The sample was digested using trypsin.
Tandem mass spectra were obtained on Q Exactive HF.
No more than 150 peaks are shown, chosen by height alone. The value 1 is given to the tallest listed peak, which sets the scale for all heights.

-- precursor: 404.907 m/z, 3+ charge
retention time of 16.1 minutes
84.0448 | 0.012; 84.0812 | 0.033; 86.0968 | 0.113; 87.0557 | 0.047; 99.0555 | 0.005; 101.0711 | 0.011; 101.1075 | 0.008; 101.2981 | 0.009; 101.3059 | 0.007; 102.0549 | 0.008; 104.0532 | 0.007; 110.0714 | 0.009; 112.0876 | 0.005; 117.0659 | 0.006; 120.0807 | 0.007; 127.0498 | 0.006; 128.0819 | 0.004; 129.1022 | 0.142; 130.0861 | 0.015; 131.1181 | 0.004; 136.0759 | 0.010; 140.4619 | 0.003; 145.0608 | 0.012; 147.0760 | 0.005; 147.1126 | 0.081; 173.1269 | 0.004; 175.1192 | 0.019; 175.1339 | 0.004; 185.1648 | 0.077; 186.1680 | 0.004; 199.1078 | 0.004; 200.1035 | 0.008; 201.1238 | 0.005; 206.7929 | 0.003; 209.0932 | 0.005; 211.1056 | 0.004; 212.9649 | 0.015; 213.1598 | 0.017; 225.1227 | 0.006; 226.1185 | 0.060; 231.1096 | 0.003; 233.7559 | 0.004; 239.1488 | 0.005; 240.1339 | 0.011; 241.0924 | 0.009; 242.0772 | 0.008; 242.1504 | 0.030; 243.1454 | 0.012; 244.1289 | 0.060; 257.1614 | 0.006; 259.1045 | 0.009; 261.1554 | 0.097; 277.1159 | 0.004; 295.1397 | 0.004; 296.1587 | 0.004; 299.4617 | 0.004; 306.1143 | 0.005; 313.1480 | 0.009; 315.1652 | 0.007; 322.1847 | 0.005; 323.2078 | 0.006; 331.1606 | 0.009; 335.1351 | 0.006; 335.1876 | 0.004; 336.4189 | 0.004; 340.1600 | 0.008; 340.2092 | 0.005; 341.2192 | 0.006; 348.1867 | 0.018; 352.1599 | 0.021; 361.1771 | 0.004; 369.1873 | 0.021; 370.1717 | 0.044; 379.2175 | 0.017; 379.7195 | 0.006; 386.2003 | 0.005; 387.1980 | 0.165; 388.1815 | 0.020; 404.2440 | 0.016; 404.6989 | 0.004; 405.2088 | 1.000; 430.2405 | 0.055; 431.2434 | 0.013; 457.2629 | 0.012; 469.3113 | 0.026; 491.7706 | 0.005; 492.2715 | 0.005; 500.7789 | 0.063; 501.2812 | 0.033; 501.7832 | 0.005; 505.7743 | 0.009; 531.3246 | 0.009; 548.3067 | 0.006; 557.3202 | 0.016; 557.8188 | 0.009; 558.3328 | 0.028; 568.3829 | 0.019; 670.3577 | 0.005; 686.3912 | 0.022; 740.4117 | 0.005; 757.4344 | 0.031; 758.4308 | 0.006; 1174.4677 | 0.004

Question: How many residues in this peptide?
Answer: It contains 12 residues.

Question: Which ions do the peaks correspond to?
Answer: 175.1192: y1 +R, 430.2405: y4 +PAS, 558.3328: y5 +K, 686.3912: y6 +Q, 757.4344: y7 +A, 379.2175: y7^2, 457.2629: y9^2 +GV, 500.7789: y10^2 +S, 557.3202: y11^2 +L, 213.1598: b2 +VL, 335.1876: y6-NH3^2, 740.4117: y7-NH3, 491.7706: y10-H2O^2, 492.2715: y10-NH3^2, 185.1648: a2, 226.1185: internal-SGV-H2O, 244.1289: internal-SGV, 315.1652: internal-SGVA, 84.0448: imm Q-NH3, 84.0812: imm K-NH3, 86.0968: imm L/I, 101.0711: imm Q, 101.1075: imm K, 112.0876: imm R-NH3, 186.1680: a2 13C, 379.7195: y7^2 13C, 431.2434: y4 13C, 501.2812: y10^2 13C, 501.7832: y10^2 13C2, 557.8188: y11^2 13C, 758.4308: y7 13C

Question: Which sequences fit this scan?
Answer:
- VLSGVAQKPASR	0.99